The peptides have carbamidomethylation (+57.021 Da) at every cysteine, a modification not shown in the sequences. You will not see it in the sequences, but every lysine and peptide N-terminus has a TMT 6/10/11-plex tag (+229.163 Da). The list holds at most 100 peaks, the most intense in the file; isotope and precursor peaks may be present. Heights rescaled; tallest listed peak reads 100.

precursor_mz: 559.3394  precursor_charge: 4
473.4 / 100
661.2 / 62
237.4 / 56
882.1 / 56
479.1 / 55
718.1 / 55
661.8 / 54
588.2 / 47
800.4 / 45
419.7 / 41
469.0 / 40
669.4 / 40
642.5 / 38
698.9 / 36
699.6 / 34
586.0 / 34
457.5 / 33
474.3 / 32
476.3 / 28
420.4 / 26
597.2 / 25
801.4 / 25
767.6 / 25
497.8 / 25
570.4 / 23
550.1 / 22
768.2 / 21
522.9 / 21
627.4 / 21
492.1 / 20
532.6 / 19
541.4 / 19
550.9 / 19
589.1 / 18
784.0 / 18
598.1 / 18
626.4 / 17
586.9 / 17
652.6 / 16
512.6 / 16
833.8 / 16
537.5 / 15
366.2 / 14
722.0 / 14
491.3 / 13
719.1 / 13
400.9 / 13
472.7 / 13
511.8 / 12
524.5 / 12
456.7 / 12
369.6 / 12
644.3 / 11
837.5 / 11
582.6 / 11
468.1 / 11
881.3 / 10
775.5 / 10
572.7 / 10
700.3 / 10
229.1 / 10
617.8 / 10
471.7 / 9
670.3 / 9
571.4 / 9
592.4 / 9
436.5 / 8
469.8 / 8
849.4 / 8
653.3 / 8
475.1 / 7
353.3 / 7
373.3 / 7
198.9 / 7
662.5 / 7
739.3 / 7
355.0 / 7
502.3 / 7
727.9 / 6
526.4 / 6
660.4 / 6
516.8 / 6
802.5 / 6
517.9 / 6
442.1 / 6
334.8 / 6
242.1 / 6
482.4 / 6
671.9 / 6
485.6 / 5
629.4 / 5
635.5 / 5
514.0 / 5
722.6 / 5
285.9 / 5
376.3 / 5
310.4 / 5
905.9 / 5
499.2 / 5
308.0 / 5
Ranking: {"QLVVMLQELLHIDPK": 0.99}
Modifications: only the fixed ones | Molecular formula: C97[13C]8H178N22[15N]2O26S | Calculated monoisotopic mass: 2233.3274 Da | Intensity explained: 41% | Protein's organism: Paratrimastix pyriformis
Annotated peaks: 376.3 y1; 473.4 y2; 237.4 y2(2+); 588.2 y3; 419.7 y5(2+); 661.2 y9(2+); 718.1 y10(2+); 479.1 y10(3+); 570.4 b3; 669.4 b4; 800.4 b5; 586.0 b8(2+); 642.5 b9(2+); 698.9 b10(2+); 767.6 b11(2+); 474.3 y2 isotope; 571.4 b3 isotope; 589.1 y3 isotope; 670.3 b4 isotope; 801.4 b5 isotope

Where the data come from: The sample was prepared from Paratrimastix pyriformis. Sample conditions: material: cells; tmt channels: differential centrifugation subcellular fractions (LOPIT). The digesting enzyme was trypsin. The peptide ions were fragmented by CID; the mass spectrometer was Orbitrap Fusion. The fragment scans are low resolution (about ±0.5 m/z).